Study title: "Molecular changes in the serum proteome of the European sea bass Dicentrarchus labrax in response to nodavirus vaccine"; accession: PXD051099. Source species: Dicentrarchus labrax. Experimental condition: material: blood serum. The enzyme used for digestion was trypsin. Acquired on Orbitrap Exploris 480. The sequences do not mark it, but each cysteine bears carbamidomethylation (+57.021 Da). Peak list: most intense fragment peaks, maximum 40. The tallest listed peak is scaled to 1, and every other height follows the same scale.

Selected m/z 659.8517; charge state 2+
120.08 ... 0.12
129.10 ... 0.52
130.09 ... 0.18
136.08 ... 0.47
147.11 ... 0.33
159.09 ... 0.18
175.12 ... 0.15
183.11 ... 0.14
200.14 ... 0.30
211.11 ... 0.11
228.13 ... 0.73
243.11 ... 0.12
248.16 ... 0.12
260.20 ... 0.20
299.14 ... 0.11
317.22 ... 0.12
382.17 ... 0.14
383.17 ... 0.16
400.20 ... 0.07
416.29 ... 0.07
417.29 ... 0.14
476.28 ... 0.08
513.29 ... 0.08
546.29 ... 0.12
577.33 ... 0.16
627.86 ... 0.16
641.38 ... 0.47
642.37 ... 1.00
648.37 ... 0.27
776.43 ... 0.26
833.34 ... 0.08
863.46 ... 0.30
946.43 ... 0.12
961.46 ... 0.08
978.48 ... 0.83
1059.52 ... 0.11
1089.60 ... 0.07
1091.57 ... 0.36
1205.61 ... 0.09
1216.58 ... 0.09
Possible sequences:
  INLN(+0.98)SQATSTLR | 0.99
Elemental formula: C54H95N17O21 | Precursor mass error: +0.0 ppm | Matched intensity: 42% | Organism: Dicentrarchus labrax | Precursor neutral mass: 1317.689 Da | Order taken from the database: S9-L11
Peak labels:
ion	m/z
y9	978.48
b2	228.13
y10	1091.57
a2	200.14
y8	863.46
y6	648.37
y7	776.43
y5	577.33
y1	175.12
y10^2	546.29
b2-NH3	211.11
y11	1205.61
y4	476.28
y9-NH3	961.46